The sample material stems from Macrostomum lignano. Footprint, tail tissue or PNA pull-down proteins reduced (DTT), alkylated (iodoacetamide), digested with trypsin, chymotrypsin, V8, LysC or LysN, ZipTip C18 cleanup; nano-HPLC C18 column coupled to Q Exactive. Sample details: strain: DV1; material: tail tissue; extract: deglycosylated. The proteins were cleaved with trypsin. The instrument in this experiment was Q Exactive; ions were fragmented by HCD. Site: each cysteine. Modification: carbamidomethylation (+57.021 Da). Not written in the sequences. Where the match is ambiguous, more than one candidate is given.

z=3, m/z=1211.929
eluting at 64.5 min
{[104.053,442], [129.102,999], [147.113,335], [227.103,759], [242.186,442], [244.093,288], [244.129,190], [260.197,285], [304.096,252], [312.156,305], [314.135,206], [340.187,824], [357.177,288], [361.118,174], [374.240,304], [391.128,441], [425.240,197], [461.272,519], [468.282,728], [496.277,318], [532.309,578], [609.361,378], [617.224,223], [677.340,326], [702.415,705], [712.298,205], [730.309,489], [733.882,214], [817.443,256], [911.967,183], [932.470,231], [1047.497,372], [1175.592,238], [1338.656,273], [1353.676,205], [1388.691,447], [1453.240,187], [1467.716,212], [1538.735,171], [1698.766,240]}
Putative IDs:
  GDMSPELKPDVLALINEICAEYKDDDGIASNLK - 99%
Formula: C156H253N39O56S2; Share of listed intensity explained: 97%; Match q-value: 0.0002; Observed mass: 3632.765 Da
What each peak is:
* 129.10 = y1-H2O
* 340.19 = int PEL
* 227.10 = int PE
* 468.28 = int PELK
* 702.42 = y7
* 532.31 = y5
* 461.27 = y4
* 730.31 = b7
* 1388.69 = y25²⁺
* 104.05 = immonium M
* 242.19 = y2-H2O
* 391.13 = b4
* 609.36 = int PDVLAL
* 1047.50 = y10
* 147.11 = y1
* 677.34 = b13²⁺
* 496.28 = int PDVLA
* 312.16 = int PDV
* 374.24 = y3
* 244.09 = int NE
* 357.18 = int INE
* 260.20 = y2
* 1338.66 = y12
* 817.44 = y8
* 304.10 = b3
* 1698.77 = y15
* 1175.59 = y11
* 932.47 = y9
* 617.22 = b6
* 733.88 = b14²⁺
* 314.14 = int SPE
* 712.30 = b7-H2O
* 1353.68 = b13
* 425.24 = int PDVL
* 244.13 = int KD
* 911.97 = b17²⁺
* 361.12 = int CAE
* 1538.74 = y14